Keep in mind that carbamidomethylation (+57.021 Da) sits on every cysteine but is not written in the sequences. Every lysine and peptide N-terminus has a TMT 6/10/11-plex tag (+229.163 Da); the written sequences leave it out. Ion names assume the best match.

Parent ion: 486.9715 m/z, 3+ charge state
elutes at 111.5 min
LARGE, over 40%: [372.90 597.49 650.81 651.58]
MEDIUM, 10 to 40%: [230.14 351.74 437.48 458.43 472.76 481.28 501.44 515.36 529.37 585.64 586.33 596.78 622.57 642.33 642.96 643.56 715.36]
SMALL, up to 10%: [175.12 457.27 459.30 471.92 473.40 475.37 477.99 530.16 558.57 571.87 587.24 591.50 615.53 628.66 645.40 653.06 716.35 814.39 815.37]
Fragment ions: 175.12 y1 +R; 645.40 y3 +IK; 437.48 y5^2 +EV; 457.27 b2 +NL; 586.33 b3 +E; 715.36 b4 +E; 814.39 b5 +V; 642.96 b7^2 +IK; 515.36 y2-NH3; 372.90 y4^2 or y7^3; 481.28 parent-H2O^3; 587.24 b3 13C; 716.35 b4 13C
Suggested sequence: NLEEVIKR [very high, 99%]
Explained intensity: 32%
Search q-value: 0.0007
Species: Rattus norvegicus
Precursor neutral mass: 1457.893 Da

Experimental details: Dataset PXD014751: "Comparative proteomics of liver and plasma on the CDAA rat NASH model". The origin of the sample is Rattus norvegicus. Conditions of this sample: strain: Han Wistar (RjHan:WI); time: 12 weeks on diet; diet: CDAA and CSAA animals mixed in one TMT plex. The digest was prepared with trypsin. Instrument: Orbitrap Fusion Lumos; fragmentation: CID. The fragment scans are low resolution (about ±0.5 m/z).